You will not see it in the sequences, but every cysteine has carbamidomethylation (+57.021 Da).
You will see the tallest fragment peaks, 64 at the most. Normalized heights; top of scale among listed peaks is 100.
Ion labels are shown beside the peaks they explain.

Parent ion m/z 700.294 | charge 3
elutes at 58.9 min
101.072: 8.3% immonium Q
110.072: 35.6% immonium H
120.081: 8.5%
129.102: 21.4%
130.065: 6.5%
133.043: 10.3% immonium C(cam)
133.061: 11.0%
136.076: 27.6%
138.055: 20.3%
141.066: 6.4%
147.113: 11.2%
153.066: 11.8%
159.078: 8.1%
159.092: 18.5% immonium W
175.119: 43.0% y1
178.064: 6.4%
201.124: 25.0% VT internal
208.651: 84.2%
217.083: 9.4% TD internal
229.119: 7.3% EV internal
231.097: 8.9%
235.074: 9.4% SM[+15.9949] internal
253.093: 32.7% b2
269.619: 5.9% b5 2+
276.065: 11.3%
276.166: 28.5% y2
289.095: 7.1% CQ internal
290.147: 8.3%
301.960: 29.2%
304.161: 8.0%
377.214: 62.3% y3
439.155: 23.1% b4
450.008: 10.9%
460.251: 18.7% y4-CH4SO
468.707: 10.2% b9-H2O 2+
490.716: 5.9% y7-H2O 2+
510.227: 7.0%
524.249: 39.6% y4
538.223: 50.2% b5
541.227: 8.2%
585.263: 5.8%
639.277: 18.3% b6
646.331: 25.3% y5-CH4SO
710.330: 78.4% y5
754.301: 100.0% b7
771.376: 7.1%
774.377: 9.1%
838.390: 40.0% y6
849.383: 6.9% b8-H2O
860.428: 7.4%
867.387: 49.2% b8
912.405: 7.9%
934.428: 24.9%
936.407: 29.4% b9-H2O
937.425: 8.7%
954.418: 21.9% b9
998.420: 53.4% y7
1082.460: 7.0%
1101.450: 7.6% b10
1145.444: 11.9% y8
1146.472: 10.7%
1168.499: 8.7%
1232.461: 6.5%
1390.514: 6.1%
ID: HDGEVTDLSM[+15.9949]CQWM[+15.9949]TTR
Assignment confidence: 0.99
Mods: oxidation on M10 and oxidation on M14
Chemical formula: C84H131N25O32S3
Measured neutral mass: 2097.860 Da
Order not fixed by the main ion series: H1-D2, G3-E4

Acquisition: The sample was prepared from Arabidopsis thaliana. Sample details: strain: Columbia-0; genotype: wild type. Protein digestion was performed with trypsin. The mass spectrometer used was Q Exactive HF, with HCD as the fragmentation method.